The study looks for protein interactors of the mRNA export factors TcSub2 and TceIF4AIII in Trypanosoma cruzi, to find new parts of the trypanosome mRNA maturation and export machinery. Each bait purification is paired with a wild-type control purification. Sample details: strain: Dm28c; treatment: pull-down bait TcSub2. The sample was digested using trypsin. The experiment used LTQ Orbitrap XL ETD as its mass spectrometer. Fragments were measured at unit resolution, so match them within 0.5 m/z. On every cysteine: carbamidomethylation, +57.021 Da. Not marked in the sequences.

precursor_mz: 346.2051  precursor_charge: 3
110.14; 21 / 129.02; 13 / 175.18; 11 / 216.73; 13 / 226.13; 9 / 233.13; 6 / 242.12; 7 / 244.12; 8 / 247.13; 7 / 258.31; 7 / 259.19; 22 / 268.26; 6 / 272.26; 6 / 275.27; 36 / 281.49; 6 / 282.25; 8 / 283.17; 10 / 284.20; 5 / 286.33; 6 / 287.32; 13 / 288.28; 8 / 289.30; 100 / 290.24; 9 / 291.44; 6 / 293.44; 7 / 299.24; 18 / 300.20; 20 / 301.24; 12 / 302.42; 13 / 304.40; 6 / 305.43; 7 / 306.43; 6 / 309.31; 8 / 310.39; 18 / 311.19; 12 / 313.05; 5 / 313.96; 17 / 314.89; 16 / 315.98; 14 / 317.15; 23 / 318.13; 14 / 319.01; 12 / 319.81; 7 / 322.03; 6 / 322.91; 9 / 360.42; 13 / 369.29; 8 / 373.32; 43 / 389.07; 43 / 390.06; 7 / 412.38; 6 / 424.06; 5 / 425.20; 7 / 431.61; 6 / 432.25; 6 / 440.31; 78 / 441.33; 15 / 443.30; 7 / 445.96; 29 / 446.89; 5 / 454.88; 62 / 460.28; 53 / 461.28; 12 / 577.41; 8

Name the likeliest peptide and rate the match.
* RVIAHAAGNK (99%)

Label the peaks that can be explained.
  110.14 imm H
  244.12 y2-NH3
  289.30 b5++
  299.24 y6++
  300.20 y3-H2O
  360.42 b7++
  369.29 b3
  389.07 y4 or b8++
  440.31 b4
  441.33 b4 isotope
  445.96 b9++
  460.28 y5
  461.28 y5 isotope
  577.41 b5

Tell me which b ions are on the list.
b3, b4, b5, b7 and b9.